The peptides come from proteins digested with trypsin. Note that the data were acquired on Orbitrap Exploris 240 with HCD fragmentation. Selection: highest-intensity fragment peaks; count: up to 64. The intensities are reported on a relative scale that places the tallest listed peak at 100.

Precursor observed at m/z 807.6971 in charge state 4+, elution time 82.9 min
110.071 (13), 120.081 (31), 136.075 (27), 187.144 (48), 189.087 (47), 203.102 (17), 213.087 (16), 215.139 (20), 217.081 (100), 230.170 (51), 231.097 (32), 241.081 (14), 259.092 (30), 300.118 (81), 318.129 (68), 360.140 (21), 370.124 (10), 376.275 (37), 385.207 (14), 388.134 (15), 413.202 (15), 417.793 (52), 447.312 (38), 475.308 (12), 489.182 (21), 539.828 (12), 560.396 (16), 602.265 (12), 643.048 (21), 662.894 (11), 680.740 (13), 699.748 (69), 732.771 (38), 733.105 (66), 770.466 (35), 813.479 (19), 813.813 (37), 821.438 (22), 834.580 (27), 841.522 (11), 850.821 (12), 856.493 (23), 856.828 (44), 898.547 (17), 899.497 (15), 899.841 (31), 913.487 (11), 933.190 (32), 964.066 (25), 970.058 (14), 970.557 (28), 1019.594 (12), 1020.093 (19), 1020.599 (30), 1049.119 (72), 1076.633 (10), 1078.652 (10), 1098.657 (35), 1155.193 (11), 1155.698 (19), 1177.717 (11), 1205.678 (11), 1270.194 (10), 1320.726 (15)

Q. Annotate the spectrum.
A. y1 +K[TMT6plex] 376.275, y3 +TK[TMT6plex] 834.580, y3(2+) 417.793, y4(2+) +D 475.308, y5 +E 1078.652, y5(2+) 539.828, y6 +V 1177.717, y7(2+) +F 662.894, y8(2+) +K[TMT6plex] 841.522, y9(2+) +N 898.547, y10(2+) +M 964.066, y10(3+) 643.048, y11(2+) +L 1020.599, y11(3+) 680.740, y12(2+) +G 1049.119, y12(3+) 699.748, y13(2+) +V 1098.657, y13(3+) 732.771, y14(2+) +L 1155.193, y14(3+) 770.466, y15(3+) +E 813.479, y16(3+) +E 856.493, y18(3+) +TE 933.190, b2 +SE 217.081, b3 +T 318.129, b3-H2O 300.118, b4-H2O 413.202, a2 189.087, int. TI-CO 187.144, int. ET-CO 203.102, int. ET-H2O 213.087, int. TI 215.139, int. ET 231.097, int. EE-H2O 241.081, int. EE 259.092, int. TEE 360.140, int. EEE-H2O 370.124, int. EEE 388.134, int. TEEE 489.182, imm F 120.081, tag ion 230.170, y13(3+) isotope 733.105, y15(3+) isotope 813.813, y16(3+) isotope 856.828, y14(2+) isotope 1155.698

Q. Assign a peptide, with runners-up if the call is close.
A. SETITEEELVGLMNK[TMT6plex]FVEDTK[TMT6plex]K[TMT6plex]
Confidence in the match: 0.99
Could also be: none found